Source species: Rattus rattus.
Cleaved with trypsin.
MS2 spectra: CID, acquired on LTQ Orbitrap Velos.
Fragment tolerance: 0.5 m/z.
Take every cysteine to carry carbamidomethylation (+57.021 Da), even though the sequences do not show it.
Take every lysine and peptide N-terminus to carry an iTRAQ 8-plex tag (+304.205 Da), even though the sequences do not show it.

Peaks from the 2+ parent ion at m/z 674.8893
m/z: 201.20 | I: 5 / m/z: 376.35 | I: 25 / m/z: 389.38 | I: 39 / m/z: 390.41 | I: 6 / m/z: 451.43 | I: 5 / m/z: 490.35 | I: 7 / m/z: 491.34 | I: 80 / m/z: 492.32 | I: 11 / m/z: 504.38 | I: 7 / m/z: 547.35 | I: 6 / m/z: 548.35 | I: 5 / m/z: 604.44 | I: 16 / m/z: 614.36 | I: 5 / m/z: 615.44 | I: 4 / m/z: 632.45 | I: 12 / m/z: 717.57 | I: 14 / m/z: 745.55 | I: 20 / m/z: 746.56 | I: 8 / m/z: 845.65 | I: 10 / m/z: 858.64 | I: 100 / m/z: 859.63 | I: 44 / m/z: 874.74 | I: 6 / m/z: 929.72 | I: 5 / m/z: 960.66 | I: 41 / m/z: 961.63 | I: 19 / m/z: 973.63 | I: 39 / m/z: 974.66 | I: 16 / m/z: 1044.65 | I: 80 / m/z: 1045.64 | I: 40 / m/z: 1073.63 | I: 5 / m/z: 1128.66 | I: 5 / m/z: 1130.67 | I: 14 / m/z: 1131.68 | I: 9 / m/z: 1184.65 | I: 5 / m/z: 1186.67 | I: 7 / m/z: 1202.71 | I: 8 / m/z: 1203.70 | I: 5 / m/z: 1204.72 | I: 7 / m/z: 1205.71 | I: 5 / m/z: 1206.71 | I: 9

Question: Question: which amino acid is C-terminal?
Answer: Arginine, i.e. R.

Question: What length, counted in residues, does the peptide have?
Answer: Residues: 9.

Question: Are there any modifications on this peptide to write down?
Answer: No, none.

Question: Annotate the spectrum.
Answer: 376.35 = b1; 389.38 = y3; 390.41 = y3 iso1; 491.34 = b2; 492.32 = b2 iso1; 504.38 = y4; 604.44 = b3; 614.36 = y5-H2O; 632.45 = y5; 717.57 = b4; 745.55 = y6; 746.56 = y6 iso1; 845.65 = b5; 858.64 = y7; 859.63 = y7 iso1; 960.66 = b6; 961.63 = b6 iso1; 973.63 = y8; 974.66 = y8 iso1; 1073.63 = b7

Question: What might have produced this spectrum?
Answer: ADLLQDITR (0.99)

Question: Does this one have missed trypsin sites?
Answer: None present.

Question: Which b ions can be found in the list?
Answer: b1, b2, b3, b4, b5, b6 and b7.